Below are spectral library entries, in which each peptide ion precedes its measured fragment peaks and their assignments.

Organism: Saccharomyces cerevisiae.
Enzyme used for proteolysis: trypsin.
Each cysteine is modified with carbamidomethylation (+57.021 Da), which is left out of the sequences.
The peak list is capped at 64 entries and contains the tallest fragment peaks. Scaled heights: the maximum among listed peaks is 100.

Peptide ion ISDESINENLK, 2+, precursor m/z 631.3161
235.141 : 3, 245.075 : 7 (int(DE)), 263.140 : 3, 296.087 : 3
296.199 : 4, 313.157 : 2, 316.146 : 4 (b3), 332.109 : 10 (int(SDE))
332.132 : 3, 349.117 : 3, 383.123 : 5, 392.155 : 4
401.133 : 7, 409.166 : 4, 417.197 : 4 (a4), 419.138 : 9 (int(SDES))
443.232 : 3, 444.209 : 4 (int(ESIN)), 445.191 : 4 (b4), 457.297 : 3
460.744 : 3, 484.758 : 3, 485.265 : 4 (y4-H2O), 503.280 : 14 (y4)
513.224 : 5, 514.208 : 10 (b5-H2O), 524.191 : 3, 529.762 : 3
531.752 : 4, 532.224 : 3 (b5), 533.235 : 4, 564.287 : 3
565.764 : 3 (y10-H2O²⁺), 573.247 : 3, 574.767 : 3 (y10²⁺), 575.273 : 5
600.299 : 3 (y5-NH3), 601.273 : 3, 607.305 : 3, 608.815 : 3
614.307 : 4, 617.323 : 51 (y5), 627.294 : 9 (b6-H2O), 645.307 : 3 (b6)
653.322 : 3, 675.368 : 3, 723.365 : 3, 730.405 : 37 (y6)
759.350 : 3 (b7), 768.893 : 3, 801.326 : 3, 817.438 : 59 (y7)
818.394 : 4, 890.375 : 4, 928.480 : 3 (y8-H2O), 929.470 : 3
946.488 : 16 (y8), 947.466 : 3, 1061.510 : 30 (y9), 1132.541 : 3
1148.543 : 45 (y10), 1243.611 : 25, 1260.521 : 11, 1261.622 : 100 (parent)
Match probability: 99%

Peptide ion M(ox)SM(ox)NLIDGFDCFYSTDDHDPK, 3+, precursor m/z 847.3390
244.165 : 9 (y2), 307.165 : 2, 348.166 : 2, 359.190 : 3 (y3)
369.142 : 2, 382.112 : 3 (b3), 414.179 : 4 (y7²⁺), 496.149 : 2 (b4)
531.230 : 3, 534.199 : 2, 539.225 : 3 (y9²⁺), 545.238 : 4 (b5-CH4SO)
547.243 : 3, 548.232 : 4, 556.195 : 3, 575.284 : 2
593.278 : 2, 599.231 : 2, 609.234 : 11 (b5), 611.234 : 2
616.203 : 2, 623.779 : 3, 624.758 : 2, 658.323 : 2 (b6-CH4SO)
658.792 : 2, 677.305 : 2, 686.780 : 2, 693.746 : 2
700.326 : 3, 705.286 : 2 (b6-NH3), 722.319 : 8 (b6), 726.299 : 2 (y6)
730.416 : 3, 733.797 : 2, 756.315 : 2, 775.368 : 2
789.386 : 2, 792.844 : 2, 797.845 : 2, 799.001 : 6
799.316 : 2, 811.320 : 2, 820.997 : 3, 827.678 : 2
828.355 : 4, 835.994 : 2, 836.340 : 12, 845.451 : 4
894.354 : 3 (b8), 909.842 : 6 (y15²⁺), 909.868 : 3, 914.380 : 4 (y8)
957.391 : 2 (y16-H2O²⁺), 978.430 : 2, 1023.940 : 2, 1078.465 : 2
1153.972 : 3, 1703.650 : 6 (y14), 1819.689 : 4, 1931.771 : 21 (y16)
2298.854 : 4, 2476.001 : 15, 2521.992 : 16, 2539.999 : 100 (parent)
Match probability: 99%

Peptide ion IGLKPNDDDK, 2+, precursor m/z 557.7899
243.190 : 1, 262.138 : 2 (y2), 416.197 : 2 (y7²⁺), 442.150 : 1
606.237 : 1 (y5), 657.354 : 3, 685.268 : 4, 703.289 : 27 (y6)
738.414 : 2 (b7), 794.411 : 2, 831.385 : 4 (y7), 853.439 : 4 (b8)
944.489 : 1, 968.468 : 4 (b9), 1001.493 : 15 (y9), 1096.556 : 6
1114.503 : 2, 1114.576 : 100 (parent)
Match probability: 99%